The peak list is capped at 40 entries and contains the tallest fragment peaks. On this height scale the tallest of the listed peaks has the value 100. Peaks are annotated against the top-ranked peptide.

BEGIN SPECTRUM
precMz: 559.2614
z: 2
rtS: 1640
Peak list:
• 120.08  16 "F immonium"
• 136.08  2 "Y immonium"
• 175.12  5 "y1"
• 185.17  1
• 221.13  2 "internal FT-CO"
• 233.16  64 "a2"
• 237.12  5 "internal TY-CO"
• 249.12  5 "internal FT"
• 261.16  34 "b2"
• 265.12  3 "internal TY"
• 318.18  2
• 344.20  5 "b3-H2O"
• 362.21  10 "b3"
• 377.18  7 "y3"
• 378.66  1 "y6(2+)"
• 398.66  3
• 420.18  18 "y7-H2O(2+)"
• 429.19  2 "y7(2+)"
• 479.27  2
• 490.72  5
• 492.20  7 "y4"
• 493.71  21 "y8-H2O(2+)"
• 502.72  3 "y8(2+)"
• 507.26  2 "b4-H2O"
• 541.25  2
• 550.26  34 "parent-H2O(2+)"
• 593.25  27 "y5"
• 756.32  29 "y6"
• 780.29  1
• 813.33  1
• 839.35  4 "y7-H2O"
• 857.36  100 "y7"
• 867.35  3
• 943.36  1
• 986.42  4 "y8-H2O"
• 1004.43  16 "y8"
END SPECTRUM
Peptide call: IFTYTDSDR
Probability correct: 99%
Competing matches: -
Formula: C49H72N12O18 | Theoretical neutral mass: 1116.5088 Da | Error: -0.5 ppm | Explained intensity: 95% | Measured neutral mass: 1116.508 Da | Stretches of unproven order: S7-D8

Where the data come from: The sample: run type: standard. The fragmentation method was HCD. No biological sample was used; the peptides were synthesised.